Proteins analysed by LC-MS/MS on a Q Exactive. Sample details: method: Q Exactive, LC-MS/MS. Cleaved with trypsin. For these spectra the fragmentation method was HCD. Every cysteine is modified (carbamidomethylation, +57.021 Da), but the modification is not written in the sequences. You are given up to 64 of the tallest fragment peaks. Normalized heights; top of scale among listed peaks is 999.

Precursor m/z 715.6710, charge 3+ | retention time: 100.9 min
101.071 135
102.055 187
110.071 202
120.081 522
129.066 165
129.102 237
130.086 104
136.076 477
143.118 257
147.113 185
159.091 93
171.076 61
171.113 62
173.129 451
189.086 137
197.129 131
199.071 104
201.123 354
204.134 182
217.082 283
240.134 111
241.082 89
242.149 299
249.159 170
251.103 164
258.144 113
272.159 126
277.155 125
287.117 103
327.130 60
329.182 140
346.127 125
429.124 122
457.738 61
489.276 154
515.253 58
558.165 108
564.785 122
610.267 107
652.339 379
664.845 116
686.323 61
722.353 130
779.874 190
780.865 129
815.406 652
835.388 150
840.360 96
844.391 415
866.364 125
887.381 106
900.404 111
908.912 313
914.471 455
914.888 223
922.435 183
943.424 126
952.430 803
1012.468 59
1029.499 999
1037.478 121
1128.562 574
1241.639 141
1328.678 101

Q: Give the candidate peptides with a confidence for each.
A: {"AGLSEEDDSLVDVYYREGK": "99%"}

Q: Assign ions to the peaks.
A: 101.071 a2, 102.055 immonium E, 129.066 b2, 129.102 y1-H2O, 130.086 y1-NH3, 136.076 immonium Y, 143.118 int. GL-CO, 147.113 y1, 171.113 int. GL, 173.129 int. LS-CO, 189.086 int. SE-CO, 199.071 int. SE-H2O, 201.123 int. LS, 204.134 y2, 217.082 int. SE, 240.134 int. GLS-H2O, 242.149 b3, 258.144 int. GLS, 327.130 int. YY, 329.182 b4, 457.738 y7 2+, 489.276 y4, 515.253 y8 2+, 564.785 y9 2+, 652.339 y5, 664.845 y11 2+, 722.353 y12 2+, 779.874 y13 2+, 815.406 y6, 835.388 y14-H2O 2+, 844.391 y14 2+, 900.404 y15-NH3 2+, 908.912 y15 2+, 914.471 y7, 943.424 y16-H2O 2+, 952.430 y16 2+, 1012.468 y8-NH3, 1029.499 y8, 1037.478 y18 2+, 1128.562 y9, 1241.639 y10, 1328.678 y11

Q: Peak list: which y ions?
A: y1, y2, y4, y5, y6, y7, y8, y9, y10, y11, y12, y13, y14, y15, y16 and y18.

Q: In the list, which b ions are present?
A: b2, b3 and b4.